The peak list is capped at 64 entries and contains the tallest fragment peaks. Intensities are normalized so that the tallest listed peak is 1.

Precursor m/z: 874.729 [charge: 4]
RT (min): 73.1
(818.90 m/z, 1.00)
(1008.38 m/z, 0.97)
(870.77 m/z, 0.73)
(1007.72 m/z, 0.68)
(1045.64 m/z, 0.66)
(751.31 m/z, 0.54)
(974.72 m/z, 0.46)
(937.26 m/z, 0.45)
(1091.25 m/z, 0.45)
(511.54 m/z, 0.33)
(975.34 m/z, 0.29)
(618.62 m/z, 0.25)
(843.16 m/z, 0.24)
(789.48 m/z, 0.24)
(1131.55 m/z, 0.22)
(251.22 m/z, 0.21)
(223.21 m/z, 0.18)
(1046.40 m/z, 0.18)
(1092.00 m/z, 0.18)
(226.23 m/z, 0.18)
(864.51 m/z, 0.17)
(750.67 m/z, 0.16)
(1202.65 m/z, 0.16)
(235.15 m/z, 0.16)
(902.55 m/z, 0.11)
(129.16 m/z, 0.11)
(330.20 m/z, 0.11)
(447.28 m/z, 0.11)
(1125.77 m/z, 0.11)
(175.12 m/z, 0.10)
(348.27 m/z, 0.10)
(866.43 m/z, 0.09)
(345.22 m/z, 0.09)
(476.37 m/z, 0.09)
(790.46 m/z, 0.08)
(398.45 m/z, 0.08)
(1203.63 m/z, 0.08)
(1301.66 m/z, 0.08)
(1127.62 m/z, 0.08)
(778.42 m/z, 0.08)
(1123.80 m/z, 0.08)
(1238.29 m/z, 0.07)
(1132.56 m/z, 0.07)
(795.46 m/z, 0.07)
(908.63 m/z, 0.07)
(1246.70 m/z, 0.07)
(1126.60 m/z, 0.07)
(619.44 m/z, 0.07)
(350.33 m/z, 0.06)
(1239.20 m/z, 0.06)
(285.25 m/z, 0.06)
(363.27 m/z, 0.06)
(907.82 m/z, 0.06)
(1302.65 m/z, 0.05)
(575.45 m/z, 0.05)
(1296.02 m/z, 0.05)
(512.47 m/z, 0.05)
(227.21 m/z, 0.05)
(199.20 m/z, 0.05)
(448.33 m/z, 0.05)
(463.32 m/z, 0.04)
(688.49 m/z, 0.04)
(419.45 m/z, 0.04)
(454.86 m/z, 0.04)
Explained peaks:
mz,ion
175.12,y1 +R
285.25,y4++ +THR
795.46,y6 +PE
398.45,y6++
454.86,y7++ +L
511.54,y8++ +I
618.62,y10++ +VD
1125.77,y19++
1296.02,y22++ +PQD
937.26,y24+++ +SM
1007.72,y26+++ +VI
1045.64,y27+++ +I
1091.25,y28+++ +H
226.23,b2 +KP
363.27,b3 +H
476.37,b4 +I
575.45,b5 +V
688.49,b6 +I
1131.55,b10
1246.70,b11 +D
778.42,y6-NH3
345.22,b3-H2O or b6++
864.51,b15-H2O++ or y22+++
1132.56,b10 isotope
Best hit: KPHIVISMPQDFRPVSSIIDVDILPETHRR
Probability correct: 99%
Chemical formula: C156H255N45O44S
Bonds covered: 14 of 29
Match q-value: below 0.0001
Organism: Homo sapiens
Stretches of unproven order: K1-P2, S7-M8, P9-Q10, F12-D20, V21-D22, P25-E26, T27-R29

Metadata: Taxon: Homo sapiens. Conditions of this sample: strain: HEK; material: cell lysate; extract: GFP-Trap immunoprecipitation, on-bead trypsin/LysC digest; time: 2 days after transfection. Digestion protease: trypsin. How were the spectra acquired? On Orbitrap Fusion, using HCD. Fragment m/z values are accurate only to about 0.5.